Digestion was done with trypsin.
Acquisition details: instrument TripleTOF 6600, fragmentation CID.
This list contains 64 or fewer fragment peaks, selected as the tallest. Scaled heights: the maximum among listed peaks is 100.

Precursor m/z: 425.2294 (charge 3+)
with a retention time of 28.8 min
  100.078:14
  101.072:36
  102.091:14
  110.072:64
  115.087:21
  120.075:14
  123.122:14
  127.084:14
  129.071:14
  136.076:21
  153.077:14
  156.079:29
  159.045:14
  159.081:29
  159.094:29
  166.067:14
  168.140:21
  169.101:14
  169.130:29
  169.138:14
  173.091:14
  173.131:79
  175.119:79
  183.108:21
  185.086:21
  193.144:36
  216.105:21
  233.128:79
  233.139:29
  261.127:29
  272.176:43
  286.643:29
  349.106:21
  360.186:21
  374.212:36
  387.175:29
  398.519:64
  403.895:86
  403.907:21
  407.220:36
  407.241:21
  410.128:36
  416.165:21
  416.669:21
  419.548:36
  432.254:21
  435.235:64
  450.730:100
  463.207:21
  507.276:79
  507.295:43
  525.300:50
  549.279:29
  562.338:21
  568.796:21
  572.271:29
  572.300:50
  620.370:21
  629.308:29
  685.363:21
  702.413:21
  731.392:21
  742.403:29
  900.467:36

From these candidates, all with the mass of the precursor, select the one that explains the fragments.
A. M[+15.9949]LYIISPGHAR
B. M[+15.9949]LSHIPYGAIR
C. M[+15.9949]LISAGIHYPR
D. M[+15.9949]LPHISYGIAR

C, peptide M[+15.9949]LISAGIHYPR. Series b and y, matched ions: 3 for A, 3 for B, 11 for C and 3 for D.

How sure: 99%
Identified fragments: 110.072 immonium H | 136.076 immonium Y | 175.119 y1 | 233.128 a2 | 261.127 b2 | 272.176 y2 | 374.212 b3 | 403.895 parent-CH4SO+++ | 407.220 y7++ | 419.548 parent-NH3+++ | 435.235 y3 | 450.730 y8++ | 507.276 y9++ | 525.300 b6-CH4SO | 572.300 y4 | 742.403 y6 | 900.467 y8